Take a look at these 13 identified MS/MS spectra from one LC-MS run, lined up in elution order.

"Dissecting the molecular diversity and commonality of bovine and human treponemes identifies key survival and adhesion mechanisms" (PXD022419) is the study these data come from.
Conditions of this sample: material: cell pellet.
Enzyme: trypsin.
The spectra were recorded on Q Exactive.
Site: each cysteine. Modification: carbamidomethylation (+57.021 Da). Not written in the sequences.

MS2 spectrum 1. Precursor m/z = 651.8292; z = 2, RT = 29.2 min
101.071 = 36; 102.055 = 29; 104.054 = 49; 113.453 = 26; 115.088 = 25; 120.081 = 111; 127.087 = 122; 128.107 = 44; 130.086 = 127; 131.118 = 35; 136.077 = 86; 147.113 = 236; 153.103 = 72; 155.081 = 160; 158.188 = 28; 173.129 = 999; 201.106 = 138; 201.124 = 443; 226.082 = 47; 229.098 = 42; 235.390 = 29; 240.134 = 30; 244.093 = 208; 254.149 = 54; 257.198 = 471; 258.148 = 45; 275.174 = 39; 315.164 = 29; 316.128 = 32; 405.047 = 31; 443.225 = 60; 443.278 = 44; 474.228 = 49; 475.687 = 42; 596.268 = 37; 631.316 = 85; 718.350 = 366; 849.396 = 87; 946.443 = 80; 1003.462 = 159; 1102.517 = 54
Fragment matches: y1 = 147.11 | y2 = 275.17 | y6 = 631.32 | y7 = 718.35 | y8 = 849.40 | y9 = 946.44 | y10 = 1003.46 | b2 = 201.12 | y1-NH3 = 130.09 | y2-NH3 = 258.15 | a2 = 173.13 | int(GP-CO) = 127.09 | int(GP) = 155.08 | int(VGP) = 254.15 | int(SGGN) = 316.13 | immonium Q = 101.07 | immonium M = 104.05
Peptide call: SIVGPMSGGNQQK - 0.99

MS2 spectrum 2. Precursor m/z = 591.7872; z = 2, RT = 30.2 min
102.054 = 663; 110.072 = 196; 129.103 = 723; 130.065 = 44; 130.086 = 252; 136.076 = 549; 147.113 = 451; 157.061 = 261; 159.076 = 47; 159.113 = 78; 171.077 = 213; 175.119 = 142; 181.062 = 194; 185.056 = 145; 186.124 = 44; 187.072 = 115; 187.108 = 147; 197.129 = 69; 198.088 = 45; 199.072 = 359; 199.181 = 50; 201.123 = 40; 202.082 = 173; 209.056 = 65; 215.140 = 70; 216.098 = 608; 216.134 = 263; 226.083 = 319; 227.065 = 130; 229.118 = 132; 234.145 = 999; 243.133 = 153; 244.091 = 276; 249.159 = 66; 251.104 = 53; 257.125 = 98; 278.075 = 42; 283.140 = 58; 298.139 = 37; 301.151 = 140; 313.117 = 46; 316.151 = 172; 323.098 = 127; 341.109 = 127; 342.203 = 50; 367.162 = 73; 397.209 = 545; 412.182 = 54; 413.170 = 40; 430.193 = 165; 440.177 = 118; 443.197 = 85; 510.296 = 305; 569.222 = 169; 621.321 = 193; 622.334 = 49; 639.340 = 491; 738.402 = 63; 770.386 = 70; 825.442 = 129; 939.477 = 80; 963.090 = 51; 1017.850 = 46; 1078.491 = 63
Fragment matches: y1 = 147.11 | y2 = 234.15 | y3 = 397.21 | y4 = 510.30 | y5 = 639.34 | y6 = 738.40 | y7 = 825.44 | y8 = 939.48 | b2 = 244.09 | y1-H2O = 129.10 | y1-NH3 = 130.09 | y2-H2O = 216.13 | y5-H2O = 621.32 | b2-H2O = 226.08 | b2-NH3 = 227.07 | b3-NH3 = 341.11 | a2 = 216.10 | int(SV-CO) = 159.11 | int(SV) = 187.11 | int(VE-CO) = 201.12 | int(NS) = 202.08 | int(EL-CO) = 215.14 | int(VE) = 229.12 | int(EL) = 243.13 | int(YS) = 251.10 | int(NSV-H2O) = 283.14 | int(SVE-H2O) = 298.14 | int(NSV) = 301.15 | int(SVE) = 316.15 | int(VEL) = 342.20 | int(ENSV) = 430.19 | immonium Y = 136.08
Peptide call: NENSVELYSK - 0.99

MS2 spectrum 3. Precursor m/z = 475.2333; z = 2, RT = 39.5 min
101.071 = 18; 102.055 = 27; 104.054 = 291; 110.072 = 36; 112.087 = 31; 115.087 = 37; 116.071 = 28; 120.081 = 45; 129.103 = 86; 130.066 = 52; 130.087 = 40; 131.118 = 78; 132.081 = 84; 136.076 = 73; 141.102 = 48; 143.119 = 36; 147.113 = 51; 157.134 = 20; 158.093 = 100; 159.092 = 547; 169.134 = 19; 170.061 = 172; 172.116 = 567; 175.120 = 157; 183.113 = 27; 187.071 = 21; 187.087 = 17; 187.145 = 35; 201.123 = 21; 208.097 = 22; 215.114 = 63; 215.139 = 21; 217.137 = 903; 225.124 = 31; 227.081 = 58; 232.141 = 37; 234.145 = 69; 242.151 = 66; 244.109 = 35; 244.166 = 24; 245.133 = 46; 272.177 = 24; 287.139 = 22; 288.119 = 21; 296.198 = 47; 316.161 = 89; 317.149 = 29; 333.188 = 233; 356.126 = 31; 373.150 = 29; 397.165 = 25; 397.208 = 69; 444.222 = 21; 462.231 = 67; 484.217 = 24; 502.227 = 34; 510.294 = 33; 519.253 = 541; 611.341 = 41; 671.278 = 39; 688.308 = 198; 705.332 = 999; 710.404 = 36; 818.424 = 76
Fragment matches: y1 = 175.12 | y2 = 232.14 | y3 = 333.19 | y4 = 462.23 | y5 = 519.25 | y6 = 705.33 | y7 = 818.42 | b2 = 245.13 | y1-NH3 = 158.09 | y2-NH3 = 215.11 | y3-NH3 = 316.16 | y4-H2O = 444.22 | y5-NH3 = 502.23 | y6-NH3 = 688.31 | a2 = 217.14 | int(GE) = 187.07 | int(WG) = 244.11 | int(GET) = 288.12 | int(WGE) = 373.15 | immonium E = 102.06 | immonium M = 104.05 | immonium R-NH3 = 112.09 | immonium W = 159.09
Peptide call: MIWGETGR - 0.99

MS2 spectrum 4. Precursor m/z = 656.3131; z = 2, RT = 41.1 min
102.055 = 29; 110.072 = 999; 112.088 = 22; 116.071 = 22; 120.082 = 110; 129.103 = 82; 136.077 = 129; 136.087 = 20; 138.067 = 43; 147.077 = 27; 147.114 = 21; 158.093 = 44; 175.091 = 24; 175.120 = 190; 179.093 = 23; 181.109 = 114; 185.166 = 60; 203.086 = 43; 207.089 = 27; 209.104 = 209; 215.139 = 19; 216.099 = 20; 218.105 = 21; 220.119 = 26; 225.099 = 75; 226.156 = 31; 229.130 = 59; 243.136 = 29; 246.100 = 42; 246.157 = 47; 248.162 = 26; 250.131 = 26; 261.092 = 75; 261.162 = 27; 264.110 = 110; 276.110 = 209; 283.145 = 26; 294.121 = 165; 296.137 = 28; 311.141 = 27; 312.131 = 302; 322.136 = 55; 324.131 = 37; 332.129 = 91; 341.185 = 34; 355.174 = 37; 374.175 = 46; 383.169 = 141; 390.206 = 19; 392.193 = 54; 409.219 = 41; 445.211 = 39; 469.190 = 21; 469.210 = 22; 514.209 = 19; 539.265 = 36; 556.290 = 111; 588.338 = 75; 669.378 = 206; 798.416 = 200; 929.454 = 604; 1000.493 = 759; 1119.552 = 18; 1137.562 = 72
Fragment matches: y1 = 175.12 | y2 = 246.16 | y3 = 409.22 | y4 = 556.29 | y5 = 669.38 | y6 = 798.42 | y7 = 929.45 | y8 = 1000.49 | y9 = 1137.56 | b3 = 312.13 | b4 = 383.17 | b5 = 514.21 | y1-NH3 = 158.09 | y2-NH3 = 229.13 | y3-NH3 = 392.19 | y4-NH3 = 539.27 | y9-H2O = 1119.55 | b3-H2O = 294.12 | a2 = 147.08 | a4 = 355.17 | int(AM-CO) = 175.09 | int(HA-CO) = 181.11 | int(AM) = 203.09 | int(SH-H2O) = 207.09 | int(HA) = 209.10 | int(EI-CO) = 215.14 | int(SH) = 225.10 | int(EI) = 243.14 | int(ME) = 261.09 | int(IF) = 261.16 | int(FY-CO) = 283.15 | int(SHA) = 296.14 | int(FY) = 311.14 | int(AME) = 332.13 | int(MEI) = 374.18 | int(EIF) = 390.21 | int(AMEI) = 445.21 | int(HAME) = 469.19 | immonium E = 102.06 | immonium H = 110.07 | immonium R-NH3 = 112.09 | immonium F = 120.08 | immonium Y = 136.08
Peptide call: SSHAMEIFYAR - 0.99

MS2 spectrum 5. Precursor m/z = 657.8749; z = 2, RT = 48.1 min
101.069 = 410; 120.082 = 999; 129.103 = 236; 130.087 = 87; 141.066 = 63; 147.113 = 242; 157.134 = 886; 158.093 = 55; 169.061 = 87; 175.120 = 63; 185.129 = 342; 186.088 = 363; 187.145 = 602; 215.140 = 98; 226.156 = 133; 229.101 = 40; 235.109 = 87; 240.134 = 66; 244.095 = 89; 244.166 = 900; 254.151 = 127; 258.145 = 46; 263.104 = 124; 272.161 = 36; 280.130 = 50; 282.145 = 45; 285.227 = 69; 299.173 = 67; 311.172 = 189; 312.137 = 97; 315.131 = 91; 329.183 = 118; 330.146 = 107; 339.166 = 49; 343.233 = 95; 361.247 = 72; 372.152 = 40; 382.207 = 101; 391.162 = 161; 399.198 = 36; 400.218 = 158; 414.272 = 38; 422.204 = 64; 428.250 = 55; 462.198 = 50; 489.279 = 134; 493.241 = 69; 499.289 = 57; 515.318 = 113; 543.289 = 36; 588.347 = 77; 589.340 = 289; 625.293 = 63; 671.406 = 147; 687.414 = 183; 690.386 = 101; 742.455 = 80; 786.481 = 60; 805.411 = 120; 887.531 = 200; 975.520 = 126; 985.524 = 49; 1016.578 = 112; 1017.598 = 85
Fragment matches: y1 = 175.12 | y5 = 489.28 | y6 = 588.35 | y7 = 687.41 | y8 = 786.48 | y9 = 887.53 | y10 = 1016.58 | b2 = 186.09 | b3 = 299.17 | b2-NH3 = 169.06 | b3-NH3 = 282.15 | a2 = 158.09
Peptide call: ANIETVVVGVGTR - 0.90
Likely interfering peptide: AIFDQAGVTAVPK (2+), giving y1 = 147.11 | b2 = 185.13 | y2 = 244.17 | y3 = 343.23 | y4 = 414.27 | y5 = 515.32 | y7 = 671.41

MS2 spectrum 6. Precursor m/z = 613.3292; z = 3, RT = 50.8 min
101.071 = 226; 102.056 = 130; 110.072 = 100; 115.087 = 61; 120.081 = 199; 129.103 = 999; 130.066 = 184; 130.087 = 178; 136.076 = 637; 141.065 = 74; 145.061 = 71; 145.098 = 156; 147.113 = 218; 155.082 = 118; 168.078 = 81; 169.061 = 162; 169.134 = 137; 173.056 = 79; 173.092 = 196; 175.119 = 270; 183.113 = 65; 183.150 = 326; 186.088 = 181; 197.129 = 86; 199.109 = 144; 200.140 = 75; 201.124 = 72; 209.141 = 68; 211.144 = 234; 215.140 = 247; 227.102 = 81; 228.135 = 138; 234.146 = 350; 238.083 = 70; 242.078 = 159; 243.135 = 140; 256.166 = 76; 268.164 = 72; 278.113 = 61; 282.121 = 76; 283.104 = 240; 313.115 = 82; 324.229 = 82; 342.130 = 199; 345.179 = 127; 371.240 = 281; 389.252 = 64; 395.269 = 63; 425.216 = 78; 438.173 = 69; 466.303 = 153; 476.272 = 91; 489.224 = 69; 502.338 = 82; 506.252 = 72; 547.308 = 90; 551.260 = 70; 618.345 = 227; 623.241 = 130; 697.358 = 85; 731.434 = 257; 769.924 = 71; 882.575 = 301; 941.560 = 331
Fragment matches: y1 = 147.11 | y2 = 234.15 | y4 = 476.27 | y5 = 547.31 | y6 = 618.35 | y7 = 731.43 | y9 = 941.56 | y15++ = 769.92 | b2 = 186.09 | y1-H2O = 129.10 | y1-NH3 = 130.09 | y3-H2O = 345.18 | y3-H2O++ = 173.09 | b2-H2O = 168.08 | b2-NH3 = 169.06 | b3-H2O = 282.12 | b3-NH3 = 283.10 | b6-H2O = 623.24 | b10-NH3++ = 489.22 | a1 = 101.07 | int(IAA) = 256.17 | int(PII) = 324.23 | int(PED) = 342.13 | int(PIIAA) = 466.30 | immonium E = 102.06
Peptide call: QGNPEDAGKPIIAALESK - 0.99

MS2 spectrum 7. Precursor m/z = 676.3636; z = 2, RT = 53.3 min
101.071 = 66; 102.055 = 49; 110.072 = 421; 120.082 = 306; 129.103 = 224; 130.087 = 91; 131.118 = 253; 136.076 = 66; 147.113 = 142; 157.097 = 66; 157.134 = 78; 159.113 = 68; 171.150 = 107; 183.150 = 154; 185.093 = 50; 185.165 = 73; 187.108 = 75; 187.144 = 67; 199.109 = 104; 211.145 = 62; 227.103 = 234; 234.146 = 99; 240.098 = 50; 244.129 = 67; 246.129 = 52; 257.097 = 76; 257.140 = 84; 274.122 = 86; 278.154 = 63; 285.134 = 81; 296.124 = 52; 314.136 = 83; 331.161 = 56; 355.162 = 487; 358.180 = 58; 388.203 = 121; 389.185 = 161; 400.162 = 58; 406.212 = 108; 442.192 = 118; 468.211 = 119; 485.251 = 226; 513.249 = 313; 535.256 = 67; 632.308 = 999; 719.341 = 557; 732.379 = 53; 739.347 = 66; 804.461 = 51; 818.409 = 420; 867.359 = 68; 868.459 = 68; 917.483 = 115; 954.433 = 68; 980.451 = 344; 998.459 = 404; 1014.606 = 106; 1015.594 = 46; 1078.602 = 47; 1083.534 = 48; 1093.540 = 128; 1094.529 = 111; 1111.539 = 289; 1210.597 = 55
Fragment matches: y1 = 147.11 | y2 = 234.15 | y8 = 868.46 | y10 = 1078.60 | b2 = 274.12 | y1-H2O = 129.10 | y1-NH3 = 130.09 | y8-CH4SO = 804.46 | y10-CH4SO = 1014.61 | a2 = 246.13 | immonium F = 120.08
Peptide call: ICPIM[Oxidation]AGFVISK - 0.90
Likely interfering peptide: IDFHPETGTLVVSPEQMK (3+), giving y2 = 278.15 | y3 = 406.21 | b4 = 513.25 | y4 = 535.26 | y5 = 632.31 | y6 = 719.34 | b6 = 739.35 | y7 = 818.41 | y8 = 917.48 | b9 = 998.46 | b10 = 1111.54

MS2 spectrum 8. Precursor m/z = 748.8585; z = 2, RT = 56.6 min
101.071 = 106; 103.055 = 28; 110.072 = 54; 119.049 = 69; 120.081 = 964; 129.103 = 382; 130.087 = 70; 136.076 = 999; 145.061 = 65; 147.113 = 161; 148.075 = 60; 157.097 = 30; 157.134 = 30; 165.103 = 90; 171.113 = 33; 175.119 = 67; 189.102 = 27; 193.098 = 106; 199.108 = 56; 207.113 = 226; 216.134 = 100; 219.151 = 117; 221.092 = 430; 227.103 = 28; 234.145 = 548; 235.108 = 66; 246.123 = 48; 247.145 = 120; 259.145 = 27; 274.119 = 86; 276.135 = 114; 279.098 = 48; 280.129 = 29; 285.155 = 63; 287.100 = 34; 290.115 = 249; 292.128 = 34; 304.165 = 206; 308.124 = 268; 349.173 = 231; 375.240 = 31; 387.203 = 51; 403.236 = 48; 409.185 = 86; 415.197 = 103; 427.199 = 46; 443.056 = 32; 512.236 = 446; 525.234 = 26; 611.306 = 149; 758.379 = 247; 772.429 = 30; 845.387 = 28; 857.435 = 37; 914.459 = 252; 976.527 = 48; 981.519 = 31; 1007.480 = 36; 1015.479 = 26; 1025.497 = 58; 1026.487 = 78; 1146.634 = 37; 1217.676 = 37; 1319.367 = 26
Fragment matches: y1 = 147.11 | y2 = 234.15 | y3 = 349.17 | y4 = 512.24 | y5 = 611.31 | y6 = 758.38 | y7 = 857.44 | y8 = 914.46 | b2 = 221.09 | b3 = 308.12 | y1-H2O = 129.10 | y1-NH3 = 130.09 | y2-H2O = 216.13 | y9-NH3 = 1025.50 | b3-H2O = 290.12 | a2 = 193.10 | a3 = 280.13 | int(GS) = 145.06 | int(GV) = 157.10 | int(SF-CO) = 207.11 | int(VF-CO) = 219.15 | int(SF) = 235.11 | int(VF) = 247.15 | int(GSF-H2O) = 274.12 | int(FQ) = 276.14 | int(YD) = 279.10 | int(QGV) = 285.16 | int(GSF) = 292.13 | int(GVF) = 304.17 | int(GVFV) = 403.24 | int(FVYD) = 525.23 | immonium Q = 101.07 | immonium F = 120.08 | immonium Y = 136.08
Peptide call: YGSFQGVFVYDSK - 0.99

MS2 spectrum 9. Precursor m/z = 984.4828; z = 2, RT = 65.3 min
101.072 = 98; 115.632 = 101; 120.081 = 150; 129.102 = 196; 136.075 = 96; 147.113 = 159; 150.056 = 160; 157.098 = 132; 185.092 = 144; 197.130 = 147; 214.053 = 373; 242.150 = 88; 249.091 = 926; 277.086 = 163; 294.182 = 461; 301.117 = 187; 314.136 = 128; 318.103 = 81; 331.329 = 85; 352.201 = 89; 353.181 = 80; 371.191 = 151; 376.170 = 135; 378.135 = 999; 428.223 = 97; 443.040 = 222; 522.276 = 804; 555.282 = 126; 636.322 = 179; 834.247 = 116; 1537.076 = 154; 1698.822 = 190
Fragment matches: y1 = 147.11 | y2 = 294.18 | y4 = 522.28 | y5 = 636.32 | b2 = 249.09 | b3 = 378.14 | y1-H2O = 129.10 | b2-CH4SO = 185.09 | b3-CH4SO = 314.14 | b5-CH4SO = 555.28 | int(IQ) = 242.15 | int(M[Oxidation]E) = 277.09 | int(EIQ-H2O) = 353.18 | int(EIQ) = 371.19 | int(PMF) = 376.17 | immonium Q = 101.07 | immonium F = 120.08
Peptide call: TM[Oxidation]EIQLQELTENPMFK - 0.90

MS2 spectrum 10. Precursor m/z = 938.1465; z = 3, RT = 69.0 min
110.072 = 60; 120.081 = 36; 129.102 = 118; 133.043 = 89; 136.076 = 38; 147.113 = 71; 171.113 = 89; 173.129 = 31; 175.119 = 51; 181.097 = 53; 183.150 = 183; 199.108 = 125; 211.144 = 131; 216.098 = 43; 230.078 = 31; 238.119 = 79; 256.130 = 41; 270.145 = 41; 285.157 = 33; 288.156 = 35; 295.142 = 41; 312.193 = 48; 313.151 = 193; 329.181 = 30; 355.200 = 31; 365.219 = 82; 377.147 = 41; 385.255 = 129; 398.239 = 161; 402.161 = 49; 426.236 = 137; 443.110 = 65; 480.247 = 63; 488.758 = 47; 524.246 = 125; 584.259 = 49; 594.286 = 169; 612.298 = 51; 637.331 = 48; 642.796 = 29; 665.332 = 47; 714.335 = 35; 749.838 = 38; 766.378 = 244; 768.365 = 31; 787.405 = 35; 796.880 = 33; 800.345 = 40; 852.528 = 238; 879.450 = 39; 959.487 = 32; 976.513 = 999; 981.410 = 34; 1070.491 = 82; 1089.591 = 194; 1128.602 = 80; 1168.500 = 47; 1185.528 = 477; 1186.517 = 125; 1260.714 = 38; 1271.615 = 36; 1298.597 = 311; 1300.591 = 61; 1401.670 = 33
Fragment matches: y1 = 147.11 | y3 = 365.22 | y4 = 480.25 | y5 = 594.29 | y6 = 665.33 | y7 = 766.38 | y8 = 879.45 | y9 = 976.51 | y9++ = 488.76 | y10 = 1089.59 | b10 = 1070.49 | b11 = 1185.53 | b12 = 1298.60 | y1-H2O = 129.10 | y9-NH3 = 959.49 | b11-H2O++ = 584.26 | b15-H2O++ = 768.37 | b16-H2O++ = 796.88 | a1 = 133.04 | int(GI) = 171.11 | int(PT-H2O) = 181.10 | int(LP-CO) = 183.15 | int(PT) = 199.11 | int(LP) = 211.14 | int(TGG) = 216.10 | int(ND) = 230.08 | int(PTG-H2O) = 238.12 | int(PTG) = 256.13 | int(LPT) = 312.19 | int(PTGG) = 313.15 | int(TGGI) = 329.18 | int(NDF) = 377.15 | int(TAND) = 402.16 | int(PTGGI) = 426.24 | int(PLTAND) = 612.30 | immonium H = 110.07 | immonium F = 120.08
Peptide call: CGTETIHSLADLPTGGIIPLTANDFAK - 0.90

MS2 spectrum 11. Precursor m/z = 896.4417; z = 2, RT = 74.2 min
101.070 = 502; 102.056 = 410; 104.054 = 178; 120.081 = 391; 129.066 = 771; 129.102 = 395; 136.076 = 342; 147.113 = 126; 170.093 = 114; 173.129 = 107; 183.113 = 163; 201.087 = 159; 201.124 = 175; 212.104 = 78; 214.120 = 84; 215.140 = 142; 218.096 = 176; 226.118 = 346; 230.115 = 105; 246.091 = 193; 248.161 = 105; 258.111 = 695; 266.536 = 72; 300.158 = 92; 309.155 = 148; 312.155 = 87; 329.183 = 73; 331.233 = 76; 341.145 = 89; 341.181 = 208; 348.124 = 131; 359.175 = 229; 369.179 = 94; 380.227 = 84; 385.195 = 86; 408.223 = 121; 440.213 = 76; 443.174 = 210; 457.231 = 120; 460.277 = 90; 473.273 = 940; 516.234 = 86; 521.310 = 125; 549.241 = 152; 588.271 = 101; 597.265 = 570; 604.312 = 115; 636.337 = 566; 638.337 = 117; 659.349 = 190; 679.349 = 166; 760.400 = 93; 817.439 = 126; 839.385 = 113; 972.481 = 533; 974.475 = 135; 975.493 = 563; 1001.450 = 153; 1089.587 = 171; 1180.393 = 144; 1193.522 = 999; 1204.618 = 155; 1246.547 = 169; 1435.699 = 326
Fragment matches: y1 = 147.11 | y3 = 331.23 | y4 = 460.28 | y7 = 817.44 | y9 = 975.49 | y13 = 1435.70 | b2 = 129.07 | b3 = 258.11 | y1-H2O = 129.10 | y2-NH3 = 201.12 | b5-H2O = 440.21 | a2 = 101.07 | a3 = 230.12 | int(AEV) = 300.16 | int(TMD) = 348.12 | immonium E = 102.06 | immonium M = 104.05
Peptide call: GAEVTMDISADLEELAK - 0.99

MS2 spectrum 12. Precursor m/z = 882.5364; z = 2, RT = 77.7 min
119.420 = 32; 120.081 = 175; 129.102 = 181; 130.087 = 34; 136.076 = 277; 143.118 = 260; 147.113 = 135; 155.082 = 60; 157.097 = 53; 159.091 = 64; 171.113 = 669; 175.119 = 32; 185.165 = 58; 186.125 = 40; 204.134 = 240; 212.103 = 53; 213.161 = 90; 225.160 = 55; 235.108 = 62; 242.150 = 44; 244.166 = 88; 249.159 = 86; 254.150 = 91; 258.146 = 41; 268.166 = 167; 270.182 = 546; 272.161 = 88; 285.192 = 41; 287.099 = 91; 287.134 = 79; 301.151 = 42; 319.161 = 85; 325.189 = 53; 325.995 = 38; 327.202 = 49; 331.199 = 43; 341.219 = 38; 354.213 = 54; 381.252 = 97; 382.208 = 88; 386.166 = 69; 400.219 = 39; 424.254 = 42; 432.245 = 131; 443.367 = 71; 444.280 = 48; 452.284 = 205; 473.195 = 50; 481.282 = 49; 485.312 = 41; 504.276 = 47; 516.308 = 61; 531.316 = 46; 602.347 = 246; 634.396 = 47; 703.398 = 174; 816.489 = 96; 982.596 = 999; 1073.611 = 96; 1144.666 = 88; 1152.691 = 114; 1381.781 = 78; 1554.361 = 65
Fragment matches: y1 = 147.11 | y2 = 244.17 | y3 = 331.20 | y4 = 444.28 | y5 = 531.32 | y6 = 602.35 | y10 = 982.60 | y12 = 1152.69 | y15 = 1381.78 | b2 = 171.11 | b3 = 270.18 | y1-H2O = 129.10 | y1-NH3 = 130.09 | a2 = 143.12 | int(PG) = 155.08 | int(VI-CO) = 185.17 | int(VI) = 213.16 | int(AGI) = 242.15 | int(IGT-H2O) = 254.15 | int(GIP) = 268.17 | int(IGT) = 272.16 | int(GTAG) = 287.13 | int(GIPG) = 325.19 | int(IPGL) = 381.25 | int(PGLLA) = 452.28
Peptide call: AVVIGTAGIPGLLASLSPK - 0.99
Likely interfering peptide: VGGGDSFASGIITGLLDGK (2+), giving b2 = 157.10 | y2 = 204.13 | y3 = 319.16 | b5 = 386.17 | y4 = 432.25 | y7 = 703.40

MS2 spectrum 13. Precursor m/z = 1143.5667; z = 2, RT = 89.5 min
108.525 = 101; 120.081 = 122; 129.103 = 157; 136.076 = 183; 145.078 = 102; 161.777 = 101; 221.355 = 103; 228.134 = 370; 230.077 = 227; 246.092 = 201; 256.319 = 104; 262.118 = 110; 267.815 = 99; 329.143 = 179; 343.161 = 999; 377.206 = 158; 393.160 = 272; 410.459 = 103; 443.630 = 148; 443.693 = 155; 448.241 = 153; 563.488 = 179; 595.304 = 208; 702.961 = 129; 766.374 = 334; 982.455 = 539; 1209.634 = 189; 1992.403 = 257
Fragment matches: y3 = 377.21 | y4 = 448.24 | y5 = 595.30 | y7 = 766.37 | y9 = 982.46 | b2 = 228.13 | b3 = 343.16 | y1-H2O = 129.10 | int(ND) = 230.08 | int(MN) = 246.09 | int(NF) = 262.12 | int(MNF) = 393.16 | immonium F = 120.08
Peptide call: INDVMNFMLLLSEGNFATEK - 0.90